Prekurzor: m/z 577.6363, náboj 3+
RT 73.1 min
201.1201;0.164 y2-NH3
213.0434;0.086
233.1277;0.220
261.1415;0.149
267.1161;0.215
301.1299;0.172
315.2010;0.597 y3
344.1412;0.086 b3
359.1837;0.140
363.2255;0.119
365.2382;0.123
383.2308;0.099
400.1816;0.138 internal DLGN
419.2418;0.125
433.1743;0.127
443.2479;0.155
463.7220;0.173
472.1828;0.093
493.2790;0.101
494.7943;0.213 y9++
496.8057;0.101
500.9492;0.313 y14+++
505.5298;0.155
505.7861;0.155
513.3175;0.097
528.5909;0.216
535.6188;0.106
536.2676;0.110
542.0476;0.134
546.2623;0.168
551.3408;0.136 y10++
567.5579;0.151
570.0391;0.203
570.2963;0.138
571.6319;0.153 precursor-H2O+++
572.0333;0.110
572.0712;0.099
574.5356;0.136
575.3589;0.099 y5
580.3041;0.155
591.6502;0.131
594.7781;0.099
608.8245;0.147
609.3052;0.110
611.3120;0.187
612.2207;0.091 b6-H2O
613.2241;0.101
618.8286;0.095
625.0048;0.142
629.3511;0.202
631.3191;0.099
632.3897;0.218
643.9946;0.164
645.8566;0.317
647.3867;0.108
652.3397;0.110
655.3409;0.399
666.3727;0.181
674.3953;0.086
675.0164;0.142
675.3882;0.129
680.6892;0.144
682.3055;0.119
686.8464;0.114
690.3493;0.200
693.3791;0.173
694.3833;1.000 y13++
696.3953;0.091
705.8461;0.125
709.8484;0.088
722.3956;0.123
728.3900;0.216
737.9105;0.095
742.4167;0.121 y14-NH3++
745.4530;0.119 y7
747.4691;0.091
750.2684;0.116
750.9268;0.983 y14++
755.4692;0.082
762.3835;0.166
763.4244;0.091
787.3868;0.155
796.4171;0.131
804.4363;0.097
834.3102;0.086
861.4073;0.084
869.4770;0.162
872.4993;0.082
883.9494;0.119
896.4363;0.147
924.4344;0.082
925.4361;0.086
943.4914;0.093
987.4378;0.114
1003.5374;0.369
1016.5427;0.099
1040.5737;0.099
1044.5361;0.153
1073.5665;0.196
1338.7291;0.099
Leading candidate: DDLGNDIKDLGFIPAK
Est. probability: 0.90
Modified residues: none | Chemical formula: C77H123N19O26 | Mass error: -0.9 ppm | Explained intensity: 26% | Protein's organism: Flavobacterium johnsoniae | Neutral mass: 1729.887 Da | Residues the ladder does not order: G4-D6, K8-D9, L10-G11, F12-I13, P14-K16

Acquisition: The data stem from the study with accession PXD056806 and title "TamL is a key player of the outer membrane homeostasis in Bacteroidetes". This sample is of Flavobacterium johnsoniae origin. Sample details: medium: CYE medium. Proteins were proteolysed with trypsin. These spectra were measured on timsTOF Pro.